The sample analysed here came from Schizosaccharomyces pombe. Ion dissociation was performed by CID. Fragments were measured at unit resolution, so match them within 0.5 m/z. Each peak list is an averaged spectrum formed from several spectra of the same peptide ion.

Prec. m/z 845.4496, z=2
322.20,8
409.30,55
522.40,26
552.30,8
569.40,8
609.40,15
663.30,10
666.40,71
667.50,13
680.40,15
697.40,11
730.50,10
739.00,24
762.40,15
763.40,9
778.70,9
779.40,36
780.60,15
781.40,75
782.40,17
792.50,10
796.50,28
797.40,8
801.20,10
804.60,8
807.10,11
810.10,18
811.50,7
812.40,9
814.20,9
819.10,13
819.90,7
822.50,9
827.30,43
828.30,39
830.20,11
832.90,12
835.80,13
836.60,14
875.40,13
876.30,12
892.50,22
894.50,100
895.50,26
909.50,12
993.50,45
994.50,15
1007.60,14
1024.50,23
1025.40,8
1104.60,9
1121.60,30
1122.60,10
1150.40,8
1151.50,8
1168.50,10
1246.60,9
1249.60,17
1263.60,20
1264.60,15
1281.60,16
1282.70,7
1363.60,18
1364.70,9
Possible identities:
- VNLNQQVLDGSISFR, probability 99%
Modified residues: none; Elemental formula: C73H120N22O24; Calculated mass: 1688.8846 Da; Intensity explained: 74%; Source protein: Pdp3-interacting factor 1 (ptf1, Q9P6N2); Organism: Schizosaccharomyces pombe; Residues the ladder does not order: V1-N2, F14-R15
What each peak is:
  322.20 y2+
  409.30 y3+
  522.40 y4+
  552.30 b5-NH3+
  569.40 b5+
  609.40 y5+
  666.40 y6+
  667.50 y6+ M+1
  680.40 b6-NH3+
  697.40 b6+
  739.00 y13++
  779.40 b7-NH3+
  780.60 b7-NH3+ M+1
  781.40 y7+
  782.40 y7+ M+1
  796.50 b7+
  797.40 b7+ M+1
  836.60 p-H2O++
  892.50 b8-NH3+
  894.50 y8+
  895.50 y8+ M+1
  909.50 b8+
  993.50 y9+
  994.50 y9+ M+1
  1007.60 b9-NH3+
  1024.50 b9+
  1025.40 b9+ M+1
  1104.60 y10-NH3+
  1121.60 y10+
  1122.60 y10+ M+1
  1150.40 b11-H2O+
  1151.50 b11-NH3+
  1168.50 b11+
  1249.60 y11+
  1263.60 b12-H2O+
  1264.60 b12-H2O+ M+1
  1281.60 b12+
  1282.70 b12+ M+1
  1363.60 y12+
  1364.70 y12+ M+1